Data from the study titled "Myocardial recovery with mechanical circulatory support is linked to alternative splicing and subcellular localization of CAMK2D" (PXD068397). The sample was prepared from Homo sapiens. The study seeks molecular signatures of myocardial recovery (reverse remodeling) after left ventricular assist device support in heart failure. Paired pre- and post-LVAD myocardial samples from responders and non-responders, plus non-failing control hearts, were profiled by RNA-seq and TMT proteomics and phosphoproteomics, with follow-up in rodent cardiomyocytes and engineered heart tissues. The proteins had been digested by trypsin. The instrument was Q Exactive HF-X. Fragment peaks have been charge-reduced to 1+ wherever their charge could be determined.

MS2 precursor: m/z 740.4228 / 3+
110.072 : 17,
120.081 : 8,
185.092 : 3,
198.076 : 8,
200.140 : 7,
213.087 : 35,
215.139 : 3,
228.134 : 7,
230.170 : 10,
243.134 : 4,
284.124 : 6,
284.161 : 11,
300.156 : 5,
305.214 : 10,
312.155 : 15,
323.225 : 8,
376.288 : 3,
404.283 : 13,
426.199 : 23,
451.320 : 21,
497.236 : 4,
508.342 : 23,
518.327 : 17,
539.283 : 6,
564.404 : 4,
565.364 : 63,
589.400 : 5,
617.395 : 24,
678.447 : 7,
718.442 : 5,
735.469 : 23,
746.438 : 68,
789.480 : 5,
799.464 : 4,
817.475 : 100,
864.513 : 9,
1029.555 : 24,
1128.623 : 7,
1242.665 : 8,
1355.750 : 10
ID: [TMTpro]-VNVEAPDVNLEGLGGK[TMTpro]
Conf.: 99%
Elemental formula: C85[13C]14H165N21[15N]4O31
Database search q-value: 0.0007
Species: Homo sapiens
Order not shown by the fragments: P6-D7
Explained peaks: 451.320 (y1); 508.342 (y2); 565.364 (y3); 678.447 (y4); 735.469 (y5); 864.513 (y6); 404.283 (b1); 518.327 (b2); 617.395 (b3); 746.438 (b4); 817.475 (b5); 1029.555 (b7); 1128.623 (b8); 1242.665 (b9); 1355.750 (b10); 718.442 (y5-NH3); 799.464 (b5-H2O); 376.288 (a1); 589.400 (a3); 789.480 (a5); 185.092 (internal PD-CO); 200.140 (internal NL-CO); 213.087 (internal PD); 215.139 (internal LE-CO); 228.134 (internal NL); 243.134 (internal LE); 284.124 (internal APD); 300.156 (internal VEA); 312.155 (internal PDV); 426.199 (internal PDVN); 539.283 (internal PDVNL); 305.214 (whole tag)